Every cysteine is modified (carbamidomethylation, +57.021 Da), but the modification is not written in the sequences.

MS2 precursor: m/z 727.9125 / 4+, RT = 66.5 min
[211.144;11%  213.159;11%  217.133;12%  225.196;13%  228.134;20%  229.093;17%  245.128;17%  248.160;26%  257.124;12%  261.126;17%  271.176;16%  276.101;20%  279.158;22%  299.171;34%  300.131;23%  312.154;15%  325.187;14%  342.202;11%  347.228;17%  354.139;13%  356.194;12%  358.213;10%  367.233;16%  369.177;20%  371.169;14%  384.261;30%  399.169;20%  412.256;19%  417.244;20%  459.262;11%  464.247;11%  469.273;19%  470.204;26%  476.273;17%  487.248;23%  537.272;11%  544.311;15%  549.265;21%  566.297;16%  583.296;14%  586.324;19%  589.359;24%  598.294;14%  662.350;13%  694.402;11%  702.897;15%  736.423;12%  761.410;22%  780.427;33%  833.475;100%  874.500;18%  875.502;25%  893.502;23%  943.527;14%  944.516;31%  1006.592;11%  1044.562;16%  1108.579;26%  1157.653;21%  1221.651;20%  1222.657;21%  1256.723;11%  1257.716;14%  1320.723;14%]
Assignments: 248.160 [y2 +TK] | 347.228 [y3 +V] | 476.273 [y4 +E] | 589.359 [y5 +L] | 736.423 [y6 +F] | 833.475 [y7 +P] | 417.244 [y7++] | 1108.579 [y9 +M(ox)Q] | 1221.651 [y10 +I] | 1320.723 [y11 +V] | 299.171 [b4] | 412.256 [b5 +I] | 469.273 [b6 +G] | 780.427 [b9 +PVD] | 893.502 [b10 +L] | 1006.592 [b11 +L] | 943.527 [y8-H2O] | 944.516 [y8-NH3] | 1044.562 [y9-CH4SO] | 1157.653 [y10-CH4SO] | 1256.723 [y11-CH4SO] | 875.502 [b10-H2O] | 271.176 [a4] | 384.261 [a5] | 213.159 [internal LV] | 217.133 [internal PF-CO] | 228.134 [internal LGG] | 229.093 [internal NN] | 245.128 [internal PF] | 257.124 [internal NAA] | 261.126 [internal IM(ox)] | 276.101 [internal M(ox)Q] | 300.131 [internal NNA] | 312.154 [internal PVD] | 325.187 [internal GIGP] | 342.202 [internal DLL] | 358.213 [internal PFL] | 367.233 [internal IGPV] | 369.177 [internal GPVD] | 371.169 [internal NNAA] | 487.248 [internal PFLE] | 586.324 [internal PFLEV] | 1222.657 [y10 isotope] | 1257.716 [y11-CH4SO isotope]
Top hit: ALGGIGPVDLLVNNAALVIM(ox)QPFLEVTK
Estimated confidence: confident
Mods: oxidation on M20
Theoretical neutral mass: 2907.6144 Da
Intensity explained: 75%
Cleavages seen: 15 of 27
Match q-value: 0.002
Stretches of unproven order: A1-G4, P7-D9, V12-L17, M20-Q21, T27-K28

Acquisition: The digest was prepared with trypsin. Fragmentation = HCD.